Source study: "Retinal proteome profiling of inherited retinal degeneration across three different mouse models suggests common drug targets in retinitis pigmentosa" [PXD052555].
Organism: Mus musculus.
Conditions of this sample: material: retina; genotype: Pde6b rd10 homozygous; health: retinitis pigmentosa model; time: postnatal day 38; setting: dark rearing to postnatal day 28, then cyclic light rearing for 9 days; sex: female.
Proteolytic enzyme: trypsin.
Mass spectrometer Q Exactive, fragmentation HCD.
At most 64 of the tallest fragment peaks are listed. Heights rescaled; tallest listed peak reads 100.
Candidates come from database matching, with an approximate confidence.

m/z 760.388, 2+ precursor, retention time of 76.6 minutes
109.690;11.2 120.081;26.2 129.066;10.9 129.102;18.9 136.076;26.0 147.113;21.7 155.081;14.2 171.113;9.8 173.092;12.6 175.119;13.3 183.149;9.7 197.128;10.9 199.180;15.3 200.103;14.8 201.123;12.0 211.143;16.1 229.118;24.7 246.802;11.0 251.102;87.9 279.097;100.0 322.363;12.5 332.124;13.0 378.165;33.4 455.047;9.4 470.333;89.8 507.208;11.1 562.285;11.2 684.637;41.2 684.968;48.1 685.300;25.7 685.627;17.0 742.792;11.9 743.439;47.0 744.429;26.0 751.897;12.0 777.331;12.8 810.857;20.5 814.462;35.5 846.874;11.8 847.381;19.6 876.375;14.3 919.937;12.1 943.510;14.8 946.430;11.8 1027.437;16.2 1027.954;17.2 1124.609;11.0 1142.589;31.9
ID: DYVEAQAGTDPLLK
Est. probability: 99%
Could also be: none in contention
Explained intensity: 46% | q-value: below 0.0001 | Protein match: Guanine nucleotide-binding protein G(I)/G(S)/G(O) subunit gamma-T2 (Gngt2, Q61017) | Order not shown by the fragments: D1-Y2, A5-Q6, A7-D10, P11-L13
Peak assignments: {"y1": 147.11, "y4": 470.33, "y8": 814.46, "b2": 279.10, "b3": 378.17, "b4": 507.21, "y1-H2O": 129.10, "a2": 251.10, "internal-AG": 129.07, "internal-PL-CO": 183.15, "internal-AQ": 200.10, "internal-VE-CO": 201.12, "internal-PL": 211.14, "internal-VE": 229.12, "Imm-Y": 136.08}